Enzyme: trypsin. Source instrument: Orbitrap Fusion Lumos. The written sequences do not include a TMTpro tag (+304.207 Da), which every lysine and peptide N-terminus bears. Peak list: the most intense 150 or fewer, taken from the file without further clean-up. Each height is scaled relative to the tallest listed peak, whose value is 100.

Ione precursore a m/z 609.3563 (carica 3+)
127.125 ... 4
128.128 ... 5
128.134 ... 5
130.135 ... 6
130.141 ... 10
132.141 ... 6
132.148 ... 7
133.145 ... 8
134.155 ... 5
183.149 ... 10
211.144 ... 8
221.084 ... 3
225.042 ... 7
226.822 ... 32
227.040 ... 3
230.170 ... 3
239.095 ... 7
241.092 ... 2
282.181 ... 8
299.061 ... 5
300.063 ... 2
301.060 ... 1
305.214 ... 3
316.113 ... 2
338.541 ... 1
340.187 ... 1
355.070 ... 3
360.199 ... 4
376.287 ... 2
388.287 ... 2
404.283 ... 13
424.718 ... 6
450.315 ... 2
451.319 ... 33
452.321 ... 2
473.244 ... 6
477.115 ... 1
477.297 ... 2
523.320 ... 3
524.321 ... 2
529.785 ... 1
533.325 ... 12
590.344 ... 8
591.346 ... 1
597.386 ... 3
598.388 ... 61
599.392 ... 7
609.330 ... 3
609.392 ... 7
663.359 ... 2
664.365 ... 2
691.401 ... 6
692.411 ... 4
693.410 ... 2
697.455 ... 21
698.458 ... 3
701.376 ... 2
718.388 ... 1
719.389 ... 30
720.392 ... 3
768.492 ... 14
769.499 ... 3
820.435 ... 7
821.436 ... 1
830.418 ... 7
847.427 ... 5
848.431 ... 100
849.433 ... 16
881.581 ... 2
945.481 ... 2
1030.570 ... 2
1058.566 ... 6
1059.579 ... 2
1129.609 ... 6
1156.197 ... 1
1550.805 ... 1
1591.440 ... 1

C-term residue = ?
Residue: lysine (K).

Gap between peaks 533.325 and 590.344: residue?
Gap of 57.019 observed, consistent with residue mass 57.021 for glycine (G).

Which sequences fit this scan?
VQ(+0.98)GEEPLAVFK
Reliability: 99%

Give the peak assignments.
mz,ion
127.13,tag reporter
128.13,tag reporter
128.13,tag reporter
130.14,tag reporter
130.14,tag reporter
132.14,tag reporter
132.15,tag reporter
133.15,tag reporter
134.16,tag reporter
183.15,int(PL-CO)
211.14,int(PL)
282.18,int(PLA)
305.21,cleaved tag
316.11,int(Q(+0.98)GE)
340.19,int(EPL)
376.29,a1
404.28,b1
451.32,y1
452.32,y1 isotope
533.33,b2
590.34,b3
591.35,b3 isotope
598.39,y2
599.39,y2 isotope
697.46,y3
698.46,y3 isotope
701.38,b4-H2O
719.39,b4
720.39,b4 isotope
768.49,y4
769.50,y4 isotope
820.44,a5
821.44,a5 isotope
830.42,b5-H2O
848.43,b5
849.43,b5 isotope
881.58,y5
945.48,b6
1030.57,a7
1058.57,b7
1059.58,b7 isotope
1129.61,b8

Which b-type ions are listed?
b1, b2, b3, b4, b5, b6, b7 and b8.

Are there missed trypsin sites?
Zero.